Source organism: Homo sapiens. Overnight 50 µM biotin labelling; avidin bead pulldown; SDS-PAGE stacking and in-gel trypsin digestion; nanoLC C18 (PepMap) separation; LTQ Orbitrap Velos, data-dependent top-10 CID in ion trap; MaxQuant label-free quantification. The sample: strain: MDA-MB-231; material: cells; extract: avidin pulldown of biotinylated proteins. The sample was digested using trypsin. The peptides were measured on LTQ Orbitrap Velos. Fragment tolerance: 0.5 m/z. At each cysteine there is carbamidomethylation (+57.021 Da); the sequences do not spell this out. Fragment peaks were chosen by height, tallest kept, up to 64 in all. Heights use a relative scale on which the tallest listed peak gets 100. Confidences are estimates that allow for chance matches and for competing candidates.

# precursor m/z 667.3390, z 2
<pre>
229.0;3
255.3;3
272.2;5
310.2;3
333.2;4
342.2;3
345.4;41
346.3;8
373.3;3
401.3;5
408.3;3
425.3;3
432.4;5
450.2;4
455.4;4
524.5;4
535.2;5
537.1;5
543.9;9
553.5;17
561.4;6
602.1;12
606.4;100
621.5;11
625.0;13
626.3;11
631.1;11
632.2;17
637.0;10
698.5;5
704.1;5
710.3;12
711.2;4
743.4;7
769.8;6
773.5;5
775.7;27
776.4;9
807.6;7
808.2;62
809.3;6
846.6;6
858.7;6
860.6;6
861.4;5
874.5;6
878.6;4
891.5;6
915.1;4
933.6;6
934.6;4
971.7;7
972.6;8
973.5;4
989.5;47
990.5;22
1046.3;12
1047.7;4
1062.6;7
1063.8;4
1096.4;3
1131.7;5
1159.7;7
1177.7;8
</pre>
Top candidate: RN[+0.9840]ESLTATDGLR
Estimated confidence: high, 99%
Modified residues: deamidation on N2
Calculated monoisotopic mass: 1332.6634 Da
Matched intensity: 30%
Bonds covered: 8 of 11
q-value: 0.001
Protein: SH3 and PX domain-containing protein 2A (SH3PXD2A, Q5TCZ1)
Protein positions: 999-1010
Protein's organism: Homo sapiens
Precursor neutral mass: 1332.663 Da
Ions assigned:
  255.3 b2-NH3
  272.2 b2
  345.4 y3
  373.3 a3
  401.3 b3
  561.4 y5
  632.2 y6
  773.5 b7
  874.5 b8
  933.6 y9
  972.6 b9-NH3
  973.5 b9-NH3 13C
  989.5 b9
  990.5 b9 13C
  1046.3 b10
  1062.6 y10
  1177.7 y11